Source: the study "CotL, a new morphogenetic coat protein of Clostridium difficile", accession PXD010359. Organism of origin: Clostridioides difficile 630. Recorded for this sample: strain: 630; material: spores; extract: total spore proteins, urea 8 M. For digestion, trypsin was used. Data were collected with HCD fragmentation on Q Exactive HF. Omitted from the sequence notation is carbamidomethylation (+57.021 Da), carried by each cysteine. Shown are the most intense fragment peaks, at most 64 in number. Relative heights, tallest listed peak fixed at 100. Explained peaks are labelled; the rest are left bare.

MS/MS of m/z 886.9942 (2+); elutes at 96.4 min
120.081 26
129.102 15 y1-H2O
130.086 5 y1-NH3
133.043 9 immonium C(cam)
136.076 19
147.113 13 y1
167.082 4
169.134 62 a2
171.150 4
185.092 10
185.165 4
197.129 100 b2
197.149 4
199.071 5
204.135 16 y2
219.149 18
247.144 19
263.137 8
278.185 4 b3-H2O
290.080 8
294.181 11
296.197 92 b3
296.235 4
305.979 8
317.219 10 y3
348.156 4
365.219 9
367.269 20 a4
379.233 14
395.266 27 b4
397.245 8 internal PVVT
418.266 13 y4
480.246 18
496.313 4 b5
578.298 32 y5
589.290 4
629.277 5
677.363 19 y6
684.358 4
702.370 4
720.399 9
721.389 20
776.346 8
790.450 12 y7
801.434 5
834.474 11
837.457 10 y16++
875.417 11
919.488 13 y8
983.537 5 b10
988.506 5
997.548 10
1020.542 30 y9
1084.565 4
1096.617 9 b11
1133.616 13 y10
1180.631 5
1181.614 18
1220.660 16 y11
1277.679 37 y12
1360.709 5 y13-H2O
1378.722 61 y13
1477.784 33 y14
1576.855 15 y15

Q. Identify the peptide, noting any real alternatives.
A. VPVVTGSITELVCTLGK 99%
Probable co-eluting peptide: VFIDEGDVILCESPSYIGAINAFK (3+, m/z 886.44): b2 247.144, y2 294.181, y3 365.219, y7 720.399, b7 776.346, b8 875.417, y11 1180.631